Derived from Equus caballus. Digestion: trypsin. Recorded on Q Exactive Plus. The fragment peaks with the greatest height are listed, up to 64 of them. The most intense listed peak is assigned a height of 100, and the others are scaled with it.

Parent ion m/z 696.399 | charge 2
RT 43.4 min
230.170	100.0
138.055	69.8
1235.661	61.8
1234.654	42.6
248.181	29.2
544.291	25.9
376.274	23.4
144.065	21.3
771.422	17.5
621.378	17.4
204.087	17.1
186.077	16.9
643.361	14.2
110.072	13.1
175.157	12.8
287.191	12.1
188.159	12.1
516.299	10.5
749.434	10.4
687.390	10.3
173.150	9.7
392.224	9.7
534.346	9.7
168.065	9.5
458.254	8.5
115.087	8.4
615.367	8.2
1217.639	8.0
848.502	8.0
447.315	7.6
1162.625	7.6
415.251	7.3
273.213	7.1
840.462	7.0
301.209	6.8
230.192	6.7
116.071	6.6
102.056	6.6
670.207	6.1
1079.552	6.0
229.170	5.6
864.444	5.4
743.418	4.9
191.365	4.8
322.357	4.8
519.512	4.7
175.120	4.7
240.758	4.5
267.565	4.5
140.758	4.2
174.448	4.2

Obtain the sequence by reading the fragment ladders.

Precursor: m/z 696.399; charge: 2+; neutral mass: 1390.783 Da.

We read the y series from the C-terminus, starting from water plus a proton (19.018):
y1 376.274: +357.256 = K(+229.16)
y2 447.315: +71.041 = A
y3 534.346: +87.031 = S
y4 621.378: +87.032 = S
y5 749.434: +128.056 = Q
y6 848.502: +99.068 = V
Beyond the last y ion, up to the whole peptide (MH+): 543.29 = a gap consistent with Q + W, after taking off the terminal +229.16

b series | from N-terminus | start H+ (1.007):
b1 287.191: +286.184 = G with the terminal +229.16
b2 415.251: +128.060 = Q
b3 544.291: +129.040 = E
b4 643.361: +99.070 = V
b5 771.422: +128.061 = Q

The match is the peptide [TMT6plex]-GQEVQSSAK[TMT6plex]. Its calculated mass is 1390.782 Da.

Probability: 99%
Annotated peaks: 102.056: imm E, 230.170: intact tag, 287.191: b(1), 376.274: y(1), 415.251: b(2), 447.315: y(2), 516.299: a(3), 534.346: y(3), 544.291: b(3), 615.367: a(4), 621.378: y(4), 643.361: b(4), 687.390: parent-18^2, 749.434: y(5), 771.422: b(5), 848.502: y(6)